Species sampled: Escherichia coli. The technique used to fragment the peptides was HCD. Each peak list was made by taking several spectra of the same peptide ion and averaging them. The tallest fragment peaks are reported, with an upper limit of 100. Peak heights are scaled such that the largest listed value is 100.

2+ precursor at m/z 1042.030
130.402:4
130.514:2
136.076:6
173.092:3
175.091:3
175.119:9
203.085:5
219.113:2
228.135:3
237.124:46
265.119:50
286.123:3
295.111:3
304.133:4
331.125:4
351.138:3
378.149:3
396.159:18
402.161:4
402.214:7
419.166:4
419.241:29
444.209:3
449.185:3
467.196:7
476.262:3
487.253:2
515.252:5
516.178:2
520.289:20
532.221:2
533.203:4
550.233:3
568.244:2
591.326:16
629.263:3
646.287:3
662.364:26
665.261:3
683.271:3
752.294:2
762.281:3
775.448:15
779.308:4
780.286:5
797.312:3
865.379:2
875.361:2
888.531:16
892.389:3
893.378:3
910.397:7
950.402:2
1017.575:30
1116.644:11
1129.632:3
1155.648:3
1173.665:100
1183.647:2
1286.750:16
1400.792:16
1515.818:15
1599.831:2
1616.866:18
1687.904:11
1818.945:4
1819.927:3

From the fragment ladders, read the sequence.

The neutral mass of the precursor (m/z 1042.030, 2+) is 2082.045 Da.

y ions: C-terminus first, starting mass water plus a proton (19.018):
y1 175.119: +156.101 = R
y3 419.241: +244.122 = tentatively F + P, or L/I + M, order unknown
y4 520.289: +101.048 = T
y5 591.326: +71.037 = A
y6 662.364: +71.038 = A
y7 775.448: +113.084 = L/I
y8 888.531: +113.083 = L/I
y9 1017.575: +129.044 = E
y10 1116.644: +99.069 = V
y11 1173.665: +57.021 = G
y12 1286.750: +113.085 = L/I
y13 1400.792: +114.042 = N
y14 1515.818: +115.026 = D
y15 1616.866: +101.048 = T
y16 1687.904: +71.038 = A
y17 1818.945: +131.041 = M
Subtract the last y ion from the whole peptide (MH+): 264.11 = tentatively T + Y, order unknown

In the b series, reading runs from the N-terminus and begins at a proton (1.007):
b2 265.119: +264.112 = tentatively T + Y, order unknown
b3 396.159: +131.040 = M
b4 467.196: +71.037 = A
b5 568.244: +101.048 = T
b6 683.271: +115.027 = D
b7 797.312: +114.041 = N
b8 910.397: +113.085 = L/I

From these steps alone: <gap 264.112>MATDNLGVELLAAT<gap 244.122>R. L = Leu or Ile.

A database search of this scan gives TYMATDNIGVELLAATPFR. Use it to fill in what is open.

264.112: TY, 264.111 by calculation
244.122: PF, 244.121 by calculation
The whole peptide comes to 2082.046 Da, against 2082.045 measured.

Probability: 99%
What each peak is: y_1 +R at 175.119, y_3 +PF at 419.241, y_4 +T at 520.289, y_5 +A at 591.326, y_6 +A at 662.364, y_7 +L at 775.448, y_8 +L at 888.531, y_9 +E at 1017.575, y_10 +V at 1116.644, y_11 +G at 1173.665, y_12 +I at 1286.750, y_13 +N at 1400.792, y_14 +D at 1515.818, y_15 +T at 1616.866, y_16 +A at 1687.904, y_17 +M at 1818.945, b_2 +TY at 265.119, b_3 +M at 396.159, b_4 +A at 467.196, b_5 +T at 568.244, b_6 +D at 683.271, b_7 +N at 797.312, b_8 +I at 910.397, y_3-NH3 at 402.214, y_11-H2O at 1155.648, y_15-NH3 at 1599.831, b_3-H2O at 378.149, b_4-H2O at 449.185, b_5-H2O at 550.233, b_6-H2O at 665.261, b_7-H2O at 779.308, b_7-NH3 at 780.286, b_8-H2O at 892.389, b_8-NH3 at 893.378, b_9-NH3 at 950.402, a_2 at 237.124, AT internal at 173.092, MA-CO internal at 175.091, MA internal at 203.085, NI internal at 228.135, MAT-H2O internal at 286.123, YM internal at 295.111, MAT internal at 304.133, TDN internal at 331.125, ATDN internal at 402.161, MATD internal at 419.166, TDNI internal at 444.209, Imm-Y at 136.076, y_17 isotope at 1819.927